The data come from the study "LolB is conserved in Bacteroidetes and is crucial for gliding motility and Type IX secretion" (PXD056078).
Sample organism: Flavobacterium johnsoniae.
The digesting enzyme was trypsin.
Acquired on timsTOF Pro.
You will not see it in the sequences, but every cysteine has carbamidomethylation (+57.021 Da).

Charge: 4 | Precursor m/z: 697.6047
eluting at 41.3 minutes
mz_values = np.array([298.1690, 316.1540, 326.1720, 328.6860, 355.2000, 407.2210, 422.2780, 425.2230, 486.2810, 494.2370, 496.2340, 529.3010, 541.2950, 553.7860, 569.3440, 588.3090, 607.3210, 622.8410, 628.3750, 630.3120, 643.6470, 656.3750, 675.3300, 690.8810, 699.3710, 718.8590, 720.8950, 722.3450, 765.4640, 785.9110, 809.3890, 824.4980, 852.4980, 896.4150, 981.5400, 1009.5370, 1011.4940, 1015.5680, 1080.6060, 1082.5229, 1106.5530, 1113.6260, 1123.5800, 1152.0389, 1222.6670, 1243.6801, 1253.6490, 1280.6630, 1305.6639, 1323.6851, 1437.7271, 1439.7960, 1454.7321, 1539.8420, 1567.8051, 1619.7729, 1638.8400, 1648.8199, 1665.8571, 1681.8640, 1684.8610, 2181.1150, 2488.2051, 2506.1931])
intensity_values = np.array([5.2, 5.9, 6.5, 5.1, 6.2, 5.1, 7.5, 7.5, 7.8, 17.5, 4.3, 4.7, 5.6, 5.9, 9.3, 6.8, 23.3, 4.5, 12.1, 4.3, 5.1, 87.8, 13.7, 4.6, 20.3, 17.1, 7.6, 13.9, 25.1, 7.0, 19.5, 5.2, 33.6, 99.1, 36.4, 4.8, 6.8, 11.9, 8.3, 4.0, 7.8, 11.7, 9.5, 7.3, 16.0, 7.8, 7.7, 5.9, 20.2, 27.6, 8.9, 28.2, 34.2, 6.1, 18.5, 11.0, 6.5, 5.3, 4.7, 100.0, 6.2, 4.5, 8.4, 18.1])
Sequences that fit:
#1 LSTALKEEHNVTMLNPLSSDLSTMR (0.99)
Mods: none
Chemical formula: C117H199N33O41S2
Calculated mass: 2786.3943 Da
Error: -1.6 ppm
Protein match: Phenylalanine--tRNA ligase beta subunit (pheT, A0A1M5SIL1)
Organism: Flavobacterium johnsoniae
Neutral mass: 2786.390 Da
Peak labels:
mz,ion
355.2000,b4-H2O
494.2370,y4
553.7860,y10(2+)
607.3210,y5
718.8590,b13-H2O(2+)
722.3450,y6
809.3890,y7
896.4150,y8
981.5400,a9
1009.5370,b9
1082.5229,b20-NH3(2+)
1106.5530,y10
1123.5800,b10
1222.6670,b11
1305.6639,b12-H2O
1323.6851,b12
1437.7271,b13-NH3
1454.7321,b13
1567.8051,b14
1681.8640,b15
2181.1150,b20